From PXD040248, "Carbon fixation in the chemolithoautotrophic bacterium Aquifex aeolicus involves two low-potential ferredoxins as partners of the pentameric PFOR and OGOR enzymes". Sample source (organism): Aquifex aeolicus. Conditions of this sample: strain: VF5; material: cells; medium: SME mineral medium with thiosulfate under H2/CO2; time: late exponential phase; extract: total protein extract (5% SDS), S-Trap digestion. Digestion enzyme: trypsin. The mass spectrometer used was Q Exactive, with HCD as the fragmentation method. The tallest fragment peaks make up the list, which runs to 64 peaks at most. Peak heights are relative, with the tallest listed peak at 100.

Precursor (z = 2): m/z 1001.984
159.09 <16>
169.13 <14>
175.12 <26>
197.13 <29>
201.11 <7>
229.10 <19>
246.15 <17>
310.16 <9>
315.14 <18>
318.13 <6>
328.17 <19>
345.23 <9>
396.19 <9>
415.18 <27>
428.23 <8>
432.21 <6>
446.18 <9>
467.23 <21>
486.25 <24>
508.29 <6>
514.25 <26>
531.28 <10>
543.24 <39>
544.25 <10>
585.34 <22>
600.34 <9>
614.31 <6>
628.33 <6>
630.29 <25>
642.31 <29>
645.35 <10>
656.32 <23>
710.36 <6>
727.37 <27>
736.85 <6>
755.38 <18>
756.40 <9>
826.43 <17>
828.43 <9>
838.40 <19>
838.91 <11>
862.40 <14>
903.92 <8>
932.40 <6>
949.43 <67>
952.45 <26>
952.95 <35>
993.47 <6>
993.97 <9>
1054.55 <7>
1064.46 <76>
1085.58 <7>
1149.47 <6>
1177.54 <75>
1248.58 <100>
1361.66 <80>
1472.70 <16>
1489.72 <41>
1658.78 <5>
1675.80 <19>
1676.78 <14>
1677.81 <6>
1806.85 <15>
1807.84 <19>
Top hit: VPMWQLAIDSGC[Carbamidomethyl]HYVAR - very strong
Formula: C89H135N25O24S2; Explained intensity: 83%; Backbone bonds with an ion: 15 of 16; Source protein: Ferredoxin oxidoreductase beta subunit (forB1, O67255); Location: 190-206; Protein's organism: Aquifex aeolicus; Order not fixed by the main ion series: G11-C12
Identified fragments: {"159.09": "imm W", "169.13": "a2", "175.12": "y1", "197.13": "b2", "201.11": "internal PM-CO", "229.10": "internal PM", "246.15": "y2", "310.16": "b3-H2O", "315.14": "internal WQ", "318.13": "internal MW", "328.17": "b3", "345.23": "y3", "415.18": "internal PMW", "446.18": "internal MWQ", "486.25": "a4", "508.29": "y4", "514.25": "b4", "543.24": "internal PMWQ", "614.31": "a5", "628.33": "y5-NH3", "642.31": "b5", "645.35": "y5", "656.32": "internal PMWQL", "736.85": "y13-NH3++", "755.38": "b6", "826.43": "b7", "838.40": "y14++", "862.40": "y7", "903.92": "y15++", "932.40": "y8-NH3", "949.43": "y8", "952.45": "y16++", "952.95": "y16++ M+1", "993.47": "p-NH3++", "993.97": "p-NH3++ M+1", "1054.55": "b9", "1064.46": "y9", "1177.54": "y10", "1248.58": "y11", "1361.66": "y12", "1472.70": "y13-NH3", "1489.72": "y13", "1658.78": "y14-NH3", "1675.80": "y14", "1806.85": "y15", "1807.84": "y15 M+1"}